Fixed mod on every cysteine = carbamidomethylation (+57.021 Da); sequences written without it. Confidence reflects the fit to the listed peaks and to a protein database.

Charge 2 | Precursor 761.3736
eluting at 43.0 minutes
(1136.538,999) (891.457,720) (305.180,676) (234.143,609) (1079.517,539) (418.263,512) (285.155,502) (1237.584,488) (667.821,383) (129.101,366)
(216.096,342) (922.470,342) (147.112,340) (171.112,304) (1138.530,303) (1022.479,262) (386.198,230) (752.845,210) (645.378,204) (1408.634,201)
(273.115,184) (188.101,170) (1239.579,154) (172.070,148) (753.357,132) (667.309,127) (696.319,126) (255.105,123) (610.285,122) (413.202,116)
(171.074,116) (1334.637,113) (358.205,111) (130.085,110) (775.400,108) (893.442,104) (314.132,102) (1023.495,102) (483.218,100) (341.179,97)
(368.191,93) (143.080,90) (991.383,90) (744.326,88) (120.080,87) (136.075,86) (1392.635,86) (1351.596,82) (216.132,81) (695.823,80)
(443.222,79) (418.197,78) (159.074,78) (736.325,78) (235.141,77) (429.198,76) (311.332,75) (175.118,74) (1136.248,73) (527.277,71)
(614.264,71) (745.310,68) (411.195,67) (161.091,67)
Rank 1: IGNTGGMMDNILASK (secure)
PTMs: none | Precursor mass error: -0.0 ppm | Explained intensity: 66% | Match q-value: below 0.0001
Ion assignments:
(1136.538,999)[y11] (891.457,720)[y8] (305.180,676)[y3] (234.143,609)[y2] (1079.517,539)[y10] (418.263,512)[y4] (285.155,502)[b3] (1237.584,488)[y12] (667.821,383)[unknown] (129.101,366)[y1-H2O]
(216.096,342)[NT internal] (922.470,342)[unknown] (147.112,340)[y1] (171.112,304)[b2] (1138.530,303)[unknown] (1022.479,262)[unknown] (386.198,230)[b4] (752.845,210)[unknown] (645.378,204)[unknown] (1408.634,201)[unknown]
(273.115,184)[GNT internal] (188.101,170)[NT-CO internal] (1239.579,154)[unknown] (172.070,148)[GN internal] (753.357,132)[unknown] (667.309,127)[y13-H2O^2+] (696.319,126)[y14-NH3^2+] (255.105,123)[GNT-H2O internal] (610.285,122)[y12-H2O^2+] (413.202,116)[unknown]
(171.074,116)[unknown] (1334.637,113)[unknown] (358.205,111)[a4] (130.085,110)[y1-NH3] (775.400,108)[unknown] (893.442,104)[unknown] (314.132,102)[unknown] (1023.495,102)[unknown] (483.218,100)[b6-NH3] (341.179,97)[unknown]
(368.191,93)[b4-H2O] (143.080,90)[unknown] (991.383,90)[b10] (744.326,88)[unknown] (120.080,87)[unknown] (136.075,86)[unknown] (1392.635,86)[unknown] (1351.596,82)[unknown] (216.132,81)[y2-H2O] (695.823,80)[y14-H2O^2+]
(443.222,79)[b5] (418.197,78)[unknown] (159.074,78)[TG internal] (736.325,78)[unknown] (235.141,77)[unknown] (429.198,76)[unknown] (311.332,75)[unknown] (175.118,74)[unknown] (1136.248,73)[unknown] (527.277,71)[unknown]
(614.264,71)[unknown] (745.310,68)[unknown] (411.195,67)[unknown] (161.091,67)[unknown]

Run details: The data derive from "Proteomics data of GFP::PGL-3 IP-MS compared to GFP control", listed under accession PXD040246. The origin of the sample is Caenorhabditis elegans. Recorded for this sample: material: embryos; treatment: heat stress (26 °C); extract: GFP-Trap immunoprecipitation. Digestion of the proteins employed trypsin. Acquired on Orbitrap Exploris 480 with HCD.